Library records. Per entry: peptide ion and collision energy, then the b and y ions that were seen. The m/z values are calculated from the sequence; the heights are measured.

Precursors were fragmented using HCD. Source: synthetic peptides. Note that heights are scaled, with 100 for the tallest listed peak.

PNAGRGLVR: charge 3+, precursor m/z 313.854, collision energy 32
175.119 | 66 y1
212.103 | 4 b2
274.187 | 11 y2
300.701 | 2 y5++
329.211 | 12 y6++
364.730 | 33 y7++
387.271 | 5 y3
421.751 | 100 y8++
444.293 | 34 y4
553.284 | 1 b6
657.415 | 1 y6

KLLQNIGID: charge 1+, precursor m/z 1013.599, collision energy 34
242.186 | 20 b2
247.129 | 8 y2
304.150 | 8 y3
355.270 | 47 b3
417.234 | 15 y4
483.329 | 61 b4
531.277 | 8 y5
597.372 | 56 b5
659.336 | 12 y6
710.456 | 100 b6
767.477 | 42 b7
772.420 | 5 y7
880.561 | 46 b8

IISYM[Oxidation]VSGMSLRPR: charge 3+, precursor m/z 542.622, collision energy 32
227.175 | 15 b2
272.172 | 6 y2
314.207 | 3 b3
408.729 | 3 y7++
452.245 | 12 y8++
501.779 | 19 y9++
575.297 | 22 y10++
656.829 | 12 y11++
700.345 | 100 y12++
756.887 | 15 y13++
816.451 | 1 y7
903.483 | 4 y8
1002.551 | 3 y9

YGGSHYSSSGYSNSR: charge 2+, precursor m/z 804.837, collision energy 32
175.119 | 7 y1
221.092 | 7 b2
262.151 | 3 y2
278.114 | 3 b3
365.146 | 2 b4
376.194 | 2 y3
463.226 | 10 y4
502.204 | 39 b5
622.768 | 34 y11++
626.289 | 3 y5
665.268 | 30 b6
666.284 | 20 y12++
683.311 | 13 y6
694.795 | 10 y13++
723.306 | 21 y14++
752.300 | 10 b7
770.343 | 20 y7
839.332 | 4 b8
857.375 | 35 y8
944.407 | 100 y9
1107.470 | 78 y10
1146.449 | 4 b11
1233.481 | 2 b12
1244.529 | 9 y11

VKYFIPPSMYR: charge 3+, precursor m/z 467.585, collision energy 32
175.119 | 10 y1
228.171 | 5 b2
327.157 | 20 y5++
338.182 | 4 y2
375.684 | 47 y6++
391.234 | 3 b3
469.223 | 7 y3
556.255 | 26 y4
651.386 | 9 b5
653.308 | 100 y5
750.360 | 29 y6

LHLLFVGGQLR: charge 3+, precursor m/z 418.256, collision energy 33
175.119 | 30 y1
208.634 | 2 y3++
251.150 | 32 b2
288.203 | 12 y2
364.234 | 39 b3
416.262 | 5 y3
473.283 | 16 y4
477.318 | 21 b4
530.305 | 100 y5
624.387 | 21 b5
629.373 | 8 y6

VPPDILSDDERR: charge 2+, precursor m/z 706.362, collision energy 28
175.119 | 17 y1
197.128 | 17 b2
331.220 | 16 y2
409.208 | 4 b4
460.263 | 13 y3
502.262 | 29 y8++
522.292 | 5 b5
575.290 | 15 y4
608.302 | 30 y10++
635.376 | 3 b6
656.828 | 100 y11++
777.349 | 2 y6
837.435 | 8 b8
890.433 | 5 y7
952.462 | 6 b9
1003.517 | 4 y8
1081.505 | 7 b10
1118.544 | 3 y9
1215.596 | 20 y10
1237.606 | 4 b11